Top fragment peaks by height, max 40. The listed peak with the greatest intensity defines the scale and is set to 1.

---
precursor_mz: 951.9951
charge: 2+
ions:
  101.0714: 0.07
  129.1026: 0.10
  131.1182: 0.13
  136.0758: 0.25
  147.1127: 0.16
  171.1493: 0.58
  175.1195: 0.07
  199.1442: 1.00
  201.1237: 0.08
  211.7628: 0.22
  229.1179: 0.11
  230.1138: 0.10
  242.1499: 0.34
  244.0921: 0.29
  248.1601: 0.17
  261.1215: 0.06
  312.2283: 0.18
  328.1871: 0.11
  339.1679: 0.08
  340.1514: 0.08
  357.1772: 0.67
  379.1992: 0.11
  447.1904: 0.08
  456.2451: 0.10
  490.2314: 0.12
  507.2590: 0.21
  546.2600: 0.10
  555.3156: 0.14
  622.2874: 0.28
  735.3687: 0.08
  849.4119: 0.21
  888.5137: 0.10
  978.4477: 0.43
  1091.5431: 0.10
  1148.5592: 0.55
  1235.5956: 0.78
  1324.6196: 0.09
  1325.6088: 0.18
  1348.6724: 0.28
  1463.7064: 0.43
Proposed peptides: {"VVLQDLSGIENIDQMTK": "99%"}
Modified residues: none | Molecular formula: C81H139N21O29S | Mass error: -0.6 ppm | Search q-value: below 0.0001 | Organism: Bacillus subtilis | Observed mass: 1901.976 Da
Identified fragments: 199.1442 (b2) | 1235.5956 (y11) | 357.1772 (internal LQD) | 171.1493 (a2) | 1148.5592 (y10) | 978.4477 (y8) | 1463.7064 (y13) | 242.1499 (internal LQ) | 244.0921 (internal QD) | 622.2874 (y5) | 1348.6724 (y12) | 849.4119 (y7) | 507.2590 (y4) | 312.2283 (b3) | 248.1601 (y2) | 147.1127 (y1) | 555.3156 (b5) | 490.2314 (y4-NH3) | 379.1992 (y3) | 229.1179 (internal DL) | 456.2451 (internal VLQD) | 1091.5431 (y9) | 129.1026 (y1-H2O) | 735.3687 (y6) | 201.1237 (internal LS) | 101.0714 (Q immonium)

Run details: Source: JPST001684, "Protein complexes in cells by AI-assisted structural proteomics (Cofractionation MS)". The sample was obtained from Bacillus subtilis subsp. subtilis str. 168. Conditions of this sample: strain: 168. The peptides result from digestion with trypsin. Acquisition was done on Q Exactive.